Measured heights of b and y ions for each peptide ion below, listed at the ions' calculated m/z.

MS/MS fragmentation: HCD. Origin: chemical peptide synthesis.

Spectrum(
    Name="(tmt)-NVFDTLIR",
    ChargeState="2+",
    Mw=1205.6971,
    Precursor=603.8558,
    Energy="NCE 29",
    peak_mz=[175.119, 288.203, 344.213, 401.287, 443.282, 502.335, 590.350, 617.362, 705.377, 764.430, 806.425, 863.499, 919.509, 1032.593],
    relInt=[39, 2, 12, 2, 13, 100, 5, 4, 89, 7, 13, 6, 22, 15],
    annotation=["y_1", "y_2", "b_1", "y_3", "b_2", "y_4", "b_3", "y_5", "b_4", "y_6", "b_5", "y_7", "b_6", "b_7"]
)

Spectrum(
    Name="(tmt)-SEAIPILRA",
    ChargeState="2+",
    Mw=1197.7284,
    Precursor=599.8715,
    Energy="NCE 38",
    peak_mz=[246.156, 317.202, 359.240, 446.245, 472.324, 517.282, 555.348, 569.377, 630.366, 682.461, 727.419, 753.498, 840.503, 882.541, 953.587],
    relInt=[8, 16, 5, 23, 1, 49, 33, 28, 100, 8, 6, 15, 20, 7, 4],
    annotation=["y_2", "b_1", "y_3", "b_2", "y_4", "b_3", "b_8^2+", "y_5", "b_4", "y_6", "b_5", "y_7", "b_6", "y_8", "b_7"]
)

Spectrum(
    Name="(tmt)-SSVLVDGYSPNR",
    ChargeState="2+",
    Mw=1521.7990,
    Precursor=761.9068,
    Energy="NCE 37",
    peak_mz=[175.119, 317.202, 386.215, 404.234, 503.303, 616.387, 636.310, 693.331, 715.455, 808.358, 830.482, 887.504, 907.427, 1020.511, 1050.567, 1119.579, 1137.599, 1206.611, 1348.695],
    relInt=[20, 16, 12, 21, 29, 33, 2, 100, 14, 10, 41, 17, 9, 12, 9, 9, 8, 10, 6],
    annotation=["y_1", "b_1", "y_3", "b_2", "b_3", "b_4", "y_5", "y_6", "b_5", "y_7", "b_6", "b_7", "y_8", "y_9", "b_8", "y_10", "b_9", "y_11", "b_11"]
)

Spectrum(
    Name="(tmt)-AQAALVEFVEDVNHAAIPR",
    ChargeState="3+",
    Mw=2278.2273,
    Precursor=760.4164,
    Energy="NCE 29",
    peak_mz=[175.119, 272.172, 301.207, 332.698, 385.256, 389.720, 429.266, 439.254, 456.293, 496.767, 500.303, 527.330, 561.289, 571.340, 610.823, 664.389, 684.424, 748.878, 778.432, 783.493, 798.412, 854.954, 876.960, 877.500, 890.473, 912.535, 947.997, 992.527, 1004.539, 1059.604, 1121.570, 1158.672, 1220.638, 1287.715, 1367.707, 1402.742, 1496.749, 1501.810, 1595.818, 1615.853],
    relInt=[6, 53, 5, 14, 13, 10, 5, 10, 25, 12, 13, 35, 13, 48, 12, 28, 90, 7, 45, 50, 3, 5, 15, 30, 3, 100, 28, 40, 26, 37, 76, 11, 32, 6, 19, 15, 14, 4, 4, 7],
    annotation=["y_1", "y_2", "b_1", "y_6^2+", "y_3", "y_7^2+", "b_2", "y_8^2+", "y_4", "y_9^2+", "b_3", "y_5", "y_10^2+", "b_4", "y_11^2+", "y_6", "b_5", "y_13^2+", "y_7", "b_6", "y_14^2+", "y_15^2+", "b_14^2+", "y_8", "y_16^2+", "b_7", "b_16^2+", "y_9", "b_17^2+", "b_8", "y_10", "b_9", "y_11", "b_10", "y_12", "b_11", "y_13", "b_12", "y_14", "b_13"]
)

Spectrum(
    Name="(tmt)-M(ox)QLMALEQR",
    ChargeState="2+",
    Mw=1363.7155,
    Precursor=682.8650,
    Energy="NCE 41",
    peak_mz=[175.119, 303.178, 377.206, 432.220, 505.264, 545.304, 616.341, 618.348, 747.382, 749.389, 820.426, 860.466, 933.510, 988.524, 1062.552],
    relInt=[68, 100, 6, 7, 10, 9, 16, 8, 20, 8, 8, 18, 2, 24, 1],
    annotation=["y_1", "y_2", "b_1", "y_3", "b_2", "y_4", "y_5", "b_3", "y_6", "b_4", "b_5", "y_7", "b_6", "y_8", "b_7"]
)

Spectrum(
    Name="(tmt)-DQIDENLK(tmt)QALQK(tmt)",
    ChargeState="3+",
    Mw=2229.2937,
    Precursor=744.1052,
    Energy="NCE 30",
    peak_mz=[345.197, 376.276, 504.334, 701.367, 707.901, 765.474, 771.930],
    relInt=[100, 100, 50, 100, 100, 100, 50],
    annotation=["b_1", "y_1", "y_2", "b_4", "b_8^2+", "y_9^2+", "b_9^2+"]
)

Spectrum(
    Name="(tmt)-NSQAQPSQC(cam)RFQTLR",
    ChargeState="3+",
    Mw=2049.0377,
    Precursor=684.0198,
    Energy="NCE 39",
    peak_mz=[175.119, 259.158, 288.203, 344.213, 389.251, 410.743, 431.245, 490.758, 517.309, 554.788, 559.304, 630.341, 646.830, 664.378, 693.841, 710.859, 746.378, 758.399, 810.407, 831.404, 853.923, 855.452, 881.928, 938.470, 942.484, 1070.543, 1230.573, 1292.653, 1386.675],
    relInt=[87, 7, 12, 41, 10, 1, 47, 1, 10, 1, 100, 50, 5, 19, 3, 1, 2, 27, 2, 2, 3, 2, 1, 4, 2, 1, 1, 1, 3],
    annotation=["y_1", "y_4^2+", "y_2", "b_1", "y_3", "y_6^2+", "b_2", "y_7^2+", "y_4", "y_8^2+", "b_3", "b_4", "y_10^2+", "y_5", "b_10^2+", "y_11^2+", "y_12^2+", "b_5", "y_13^2+", "b_12^2+", "y_14^2+", "b_6", "b_13^2+", "b_14^2+", "b_7", "b_8", "b_9", "y_10", "b_10"]
)